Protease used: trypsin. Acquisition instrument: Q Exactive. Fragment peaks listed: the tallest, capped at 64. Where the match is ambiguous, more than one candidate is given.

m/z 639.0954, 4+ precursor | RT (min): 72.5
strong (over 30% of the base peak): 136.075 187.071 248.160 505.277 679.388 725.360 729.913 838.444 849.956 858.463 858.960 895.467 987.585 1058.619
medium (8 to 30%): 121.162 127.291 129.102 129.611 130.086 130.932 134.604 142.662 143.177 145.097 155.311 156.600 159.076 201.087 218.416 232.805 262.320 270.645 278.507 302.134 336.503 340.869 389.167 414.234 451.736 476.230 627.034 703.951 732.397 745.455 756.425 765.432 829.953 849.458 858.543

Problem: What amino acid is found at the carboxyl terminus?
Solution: K, that is, lysine.

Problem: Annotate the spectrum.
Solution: y2 248.160 | y6 745.455 | y7 858.543 | y8 987.585 | y9 1058.619 | y12++ 679.388 | y13++ 729.913 | y14++ 765.432 | y15++ 829.953 | y16++ 858.463 | b5 505.277 | b7 725.360 | b8 838.444 | b9 895.467 | y1-H2O 129.102 | y1-NH3 130.086 | y14-H2O++ 756.425 | y16-H2O++ 849.458 | y16-NH3++ 849.956 | internal GE-CO 159.076 | internal GE 187.071 | internal EA 201.087 | internal EAT 302.134 | immonium Y 136.075 | y16++ 13C 858.960

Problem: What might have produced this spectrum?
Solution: {"KGATFYGIGEATAEVAELILRDTK": "very high, 99%"}

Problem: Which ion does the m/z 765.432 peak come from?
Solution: The ion y14++ gives the peak at m/z 765.432; it corresponds to the last 14 residues (ATAEVAELILRDTK), charge 2+.